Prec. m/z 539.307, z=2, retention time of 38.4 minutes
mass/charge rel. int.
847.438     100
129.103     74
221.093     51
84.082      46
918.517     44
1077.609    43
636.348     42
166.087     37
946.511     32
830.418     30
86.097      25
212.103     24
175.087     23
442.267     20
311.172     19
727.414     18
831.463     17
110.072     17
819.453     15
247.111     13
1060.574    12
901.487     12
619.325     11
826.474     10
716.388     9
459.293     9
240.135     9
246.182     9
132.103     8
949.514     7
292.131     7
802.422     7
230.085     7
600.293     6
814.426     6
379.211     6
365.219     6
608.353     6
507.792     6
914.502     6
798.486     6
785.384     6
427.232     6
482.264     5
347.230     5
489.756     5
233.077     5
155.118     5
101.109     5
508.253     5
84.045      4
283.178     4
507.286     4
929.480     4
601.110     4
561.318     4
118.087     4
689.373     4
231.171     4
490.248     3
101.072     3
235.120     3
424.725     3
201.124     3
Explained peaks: y1 +I = 132.103 | y2 +V = 231.171 | y4 +PN = 442.267 | y8 = 949.514 | b5 = 636.348 | b7 +PN = 847.438 | b8 +V = 946.511 | b2-H2O = 240.135 | b4-NH3 = 482.264 | b5-NH3 = 619.325 | b7-NH3 = 830.418 | b8-NH3 = 929.480 | a1 = 101.109 | a5 = 608.353 | a7 = 819.453 | a8 = 918.517 | precursor = 1077.609 | PNV internal = 311.172 | IQH internal = 379.211 | EIQH internal = 508.253 | Imm-E-H2O = 84.045 | Imm-K-NH3 = 84.082 | Imm-L/I = 86.097 | Imm-Q = 101.072 | Imm-H = 110.072
Top candidate: KEIQHPNVI 0.99
Molecular formula: C48H80N14O14; Matched intensity: 53%; Cleavages seen: 4 of 8; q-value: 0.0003; Neutral mass: 1076.599 Da; Order taken from the database: E2-H5, P6-N7

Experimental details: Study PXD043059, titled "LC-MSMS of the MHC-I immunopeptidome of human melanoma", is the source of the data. Source organism: Homo sapiens. Sample details: extract: MHC class I immunoprecipitated peptides. These are peptides measured without any protease digest. Instrument: orbitrap.